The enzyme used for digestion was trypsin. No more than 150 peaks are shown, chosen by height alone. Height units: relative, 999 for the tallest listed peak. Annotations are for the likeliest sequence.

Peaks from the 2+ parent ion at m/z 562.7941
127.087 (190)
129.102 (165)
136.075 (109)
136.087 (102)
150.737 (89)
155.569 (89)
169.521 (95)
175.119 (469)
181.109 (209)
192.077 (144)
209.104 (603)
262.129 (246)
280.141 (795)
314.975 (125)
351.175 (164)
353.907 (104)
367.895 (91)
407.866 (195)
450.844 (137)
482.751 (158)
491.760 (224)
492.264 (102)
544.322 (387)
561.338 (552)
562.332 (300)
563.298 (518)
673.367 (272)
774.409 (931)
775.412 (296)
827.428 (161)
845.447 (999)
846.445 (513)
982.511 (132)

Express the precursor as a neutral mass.
1123.574 Da [(m/z − 1.00728) × 2].

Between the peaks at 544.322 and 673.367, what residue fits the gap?
The spacing of 129.045 matches glutamate (E), whose residue mass is 129.043.

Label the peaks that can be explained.
175.12 -> y1 +R; 544.32 -> y5; 673.37 -> y6 +E; 774.41 -> y7 +T; 845.45 -> y8 +A; 982.51 -> y9 +H; 491.76 -> y9++; 280.14 -> b3 +AAH; 351.18 -> b4 +A; 827.43 -> y8-H2O; 482.75 -> y9-H2O++; 262.13 -> b3-H2O; 181.11 -> internal AH-CO; 209.10 -> internal AH; 492.26 -> y9++ iso1; 775.41 -> y7 iso1; 846.45 -> y8 iso1

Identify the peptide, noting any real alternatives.
AAHATEAIQGR
Confidence in the match: 99%